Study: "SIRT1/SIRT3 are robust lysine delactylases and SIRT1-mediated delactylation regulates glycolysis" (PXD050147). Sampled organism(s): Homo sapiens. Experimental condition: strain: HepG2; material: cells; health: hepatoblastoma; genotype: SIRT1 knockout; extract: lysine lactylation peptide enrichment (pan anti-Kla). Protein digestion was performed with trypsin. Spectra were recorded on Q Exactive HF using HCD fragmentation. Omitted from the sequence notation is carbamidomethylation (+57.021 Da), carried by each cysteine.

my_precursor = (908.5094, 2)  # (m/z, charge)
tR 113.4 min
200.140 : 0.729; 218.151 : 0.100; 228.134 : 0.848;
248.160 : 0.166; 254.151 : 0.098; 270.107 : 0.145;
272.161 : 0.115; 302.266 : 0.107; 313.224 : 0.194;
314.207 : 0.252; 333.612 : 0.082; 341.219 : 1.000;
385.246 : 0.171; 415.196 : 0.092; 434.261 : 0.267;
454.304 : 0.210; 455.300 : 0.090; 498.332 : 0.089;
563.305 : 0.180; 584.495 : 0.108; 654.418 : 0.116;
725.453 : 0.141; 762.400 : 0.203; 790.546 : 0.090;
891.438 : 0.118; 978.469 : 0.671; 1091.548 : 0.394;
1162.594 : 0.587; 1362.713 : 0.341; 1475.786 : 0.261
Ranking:
  NLILK(+72.02)AISEAQESVTK: 90%
Modified residues: lactylation on K5
Mass error: +2.9 ppm
Explained intensity: 89%
Bond coverage: 11 of 15
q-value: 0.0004
Protein: Zinc finger CCCH domain-containing protein 14 (ZC3H14, Q6PJT7)
Stretches of unproven order: N1-L2, A10-Q11, S13-V14, T15-K16
Ion assignments:
200.140 : 0.729 a2; 218.151 : 0.100 none; 228.134 : 0.848 b2;
248.160 : 0.166 y2; 254.151 : 0.098 none; 270.107 : 0.145 none;
272.161 : 0.115 internal K(+72.02)A; 302.266 : 0.107 none; 313.224 : 0.194 a3;
314.207 : 0.252 internal LK(+72.02); 333.612 : 0.082 none; 341.219 : 1.000 b3;
385.246 : 0.171 internal LK(+72.02)A; 415.196 : 0.092 none; 434.261 : 0.267 y4;
454.304 : 0.210 b4; 455.300 : 0.090 none; 498.332 : 0.089 internal ILK(+72.02)A;
563.305 : 0.180 y5; 584.495 : 0.108 none; 654.418 : 0.116 b5;
725.453 : 0.141 b6; 762.400 : 0.203 y7; 790.546 : 0.090 none;
891.438 : 0.118 y8; 978.469 : 0.671 y9; 1091.548 : 0.394 y10;
1162.594 : 0.587 y11; 1362.713 : 0.341 y12; 1475.786 : 0.261 y13